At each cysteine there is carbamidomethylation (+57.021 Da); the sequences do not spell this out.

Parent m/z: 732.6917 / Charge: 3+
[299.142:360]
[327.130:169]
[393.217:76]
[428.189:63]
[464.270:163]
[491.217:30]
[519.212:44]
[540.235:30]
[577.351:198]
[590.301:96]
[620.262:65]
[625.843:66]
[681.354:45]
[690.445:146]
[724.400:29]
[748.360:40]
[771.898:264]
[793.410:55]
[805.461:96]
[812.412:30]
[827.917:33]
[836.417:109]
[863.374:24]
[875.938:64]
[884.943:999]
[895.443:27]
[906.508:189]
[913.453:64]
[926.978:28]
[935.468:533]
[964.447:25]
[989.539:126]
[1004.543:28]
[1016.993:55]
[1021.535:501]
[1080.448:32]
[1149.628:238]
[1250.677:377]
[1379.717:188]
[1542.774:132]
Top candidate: YYTPEYETKDTDILAAFR [0.99]
Modified residues: none
Calculated monoisotopic mass: 2195.0423 Da
Intensity explained: 87%
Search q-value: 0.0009
Measured neutral mass: 2195.053 Da
Cleavage: one end was not made by the enzyme
Residues the ladder does not order: D12-I13, A15-R18
Labelled peaks: 299.142 (a2), 327.130 (b2), 428.189 (b3), 464.270 (y4), 491.217 (internal-YTPE), 519.212 (internal-PEYE), 577.351 (y5), 590.301 (y15(3+)), 620.262 (internal-PEYET), 625.843 (y11(2+)), 681.354 (y12-18(2+)), 771.898 (y13(2+)), 805.461 (y7), 827.917 (y14-17(2+)), 836.417 (y14(2+)), 875.938 (y15-18(2+)), 884.943 (y15(2+)), 906.508 (y8), 935.468 (y16(2+)), 1016.993 (y17(2+)), 1021.535 (y9), 1149.628 (y10), 1250.677 (y11), 1379.717 (y12), 1542.774 (y13)

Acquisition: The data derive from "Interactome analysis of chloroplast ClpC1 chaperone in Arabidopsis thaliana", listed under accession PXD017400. The origin of the sample is Arabidopsis thaliana. In vivo substrate trapping of the chloroplast chaperone CLPC1 in Arabidopsis thaliana. Rosette leaf extracts from plants expressing STREPII-tagged CLPC1 wild type or a Walker B trap mutant were affinity purified and analysed by gel-slice LC-MS/MS to find enriched interactors. Sample details: material: rosette leaf, StrepTactin affinity eluate. Digestion: trypsin. Recorded on Q Exactive.